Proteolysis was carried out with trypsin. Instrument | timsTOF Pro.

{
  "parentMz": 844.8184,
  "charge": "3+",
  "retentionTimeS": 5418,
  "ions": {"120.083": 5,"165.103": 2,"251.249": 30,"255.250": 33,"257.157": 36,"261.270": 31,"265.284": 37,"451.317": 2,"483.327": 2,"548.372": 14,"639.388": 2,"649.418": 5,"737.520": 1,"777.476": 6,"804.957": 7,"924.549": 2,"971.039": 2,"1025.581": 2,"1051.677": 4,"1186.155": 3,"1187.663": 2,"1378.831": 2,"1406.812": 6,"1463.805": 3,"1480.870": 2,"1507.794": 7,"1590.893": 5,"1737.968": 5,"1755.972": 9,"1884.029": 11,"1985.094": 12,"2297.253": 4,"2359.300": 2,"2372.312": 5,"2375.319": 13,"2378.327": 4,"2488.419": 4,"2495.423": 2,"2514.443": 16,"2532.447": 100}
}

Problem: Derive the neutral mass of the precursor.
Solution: 2531.433 Da, where the mass equals 3 times (m/z − 1.00728).

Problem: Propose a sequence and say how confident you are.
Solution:
* [+304.2071]-K[+304.2071]LNSPEETTFQTPK[+304.2071] 99%

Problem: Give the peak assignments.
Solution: 120.08 is imm. F | 451.32 is y1+ | 548.37 is y2+ | 639.39 is b6++ | 649.42 is y3+ | 737.52 is b1+ | 777.48 is y4+ | 804.96 is b9++ | 924.55 is y5+ | 1025.58 is y6+ | 1051.68 is b4+ | 1406.81 is b7+ | 1590.89 is b9-H2O+ | 1737.97 is b10-H2O+ | 1755.97 is b10+ | 1884.03 is b11+ | 1985.09 is b12+ | 2532.45 is precursor+

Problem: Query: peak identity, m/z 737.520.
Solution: m/z 737.520 is identified as b1+, representing the first residue (K), charge 1+.